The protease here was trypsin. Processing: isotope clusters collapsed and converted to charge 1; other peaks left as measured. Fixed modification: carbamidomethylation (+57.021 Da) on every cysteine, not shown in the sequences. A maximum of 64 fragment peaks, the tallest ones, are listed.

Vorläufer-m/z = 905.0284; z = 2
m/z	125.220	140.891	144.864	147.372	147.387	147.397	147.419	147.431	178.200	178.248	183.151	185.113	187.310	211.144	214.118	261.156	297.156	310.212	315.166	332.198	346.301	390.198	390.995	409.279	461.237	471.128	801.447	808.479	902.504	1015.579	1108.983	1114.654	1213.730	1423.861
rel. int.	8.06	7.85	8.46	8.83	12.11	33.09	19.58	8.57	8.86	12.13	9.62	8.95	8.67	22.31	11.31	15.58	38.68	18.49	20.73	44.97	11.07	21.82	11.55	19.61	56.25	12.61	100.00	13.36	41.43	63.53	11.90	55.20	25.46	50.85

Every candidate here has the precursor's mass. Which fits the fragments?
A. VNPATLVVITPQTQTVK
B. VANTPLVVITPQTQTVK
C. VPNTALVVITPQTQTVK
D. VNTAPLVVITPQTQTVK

D, VNTAPLVVITPQTQTVK. b and y ions with a match: 6 for A, 6 for B, 5 for C and 8 for D.

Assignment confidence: firm
Peak labels: 183.151: int PL-CO, 211.144: int PL, 214.118: b2, 297.156: b3-H2O, 310.212: int PLV, 315.166: b3, 409.279: int PLVV, 801.447: y7, 902.504: y8, 1015.579: y9, 1114.654: y10, 1213.730: y11, 1423.861: y13